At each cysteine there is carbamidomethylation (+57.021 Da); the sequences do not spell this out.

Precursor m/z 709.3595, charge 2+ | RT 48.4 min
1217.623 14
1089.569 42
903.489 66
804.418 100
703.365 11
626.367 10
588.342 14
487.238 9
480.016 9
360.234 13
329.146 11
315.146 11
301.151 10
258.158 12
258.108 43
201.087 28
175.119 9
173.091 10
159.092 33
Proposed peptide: AEGAWVTDVEGKR
Probability: 99%
Competing matches: none
Modifications: none
Precursor error: +3.3 ppm
Bond coverage: 9 of 12
Protein: ornithine aminotransferase (rocD, A0AAJ5VAC7)
Residues: 30-42
Measured neutral mass: 1416.704 Da
Order not fixed by the main ion series: A1-E2, V9-E10, G11-K12
What each peak is: 159.092 imm W, 173.091 a2, 175.119 y1, 201.087 b2, 258.108 b3, 301.151 a4, 315.146 GAW internal, 329.146 b4, 360.234 y3, 588.342 y5, 703.365 y6, 804.418 y7, 903.489 y8, 1089.569 y9, 1217.623 y11

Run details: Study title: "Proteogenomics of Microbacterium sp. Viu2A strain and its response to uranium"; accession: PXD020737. Organism(s): Microbacterium sp. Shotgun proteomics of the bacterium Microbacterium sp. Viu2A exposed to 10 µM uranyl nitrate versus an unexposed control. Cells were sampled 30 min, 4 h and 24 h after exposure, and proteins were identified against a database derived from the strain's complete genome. Protease for the digest: trypsin. Mass spectrometer: Q Exactive HF.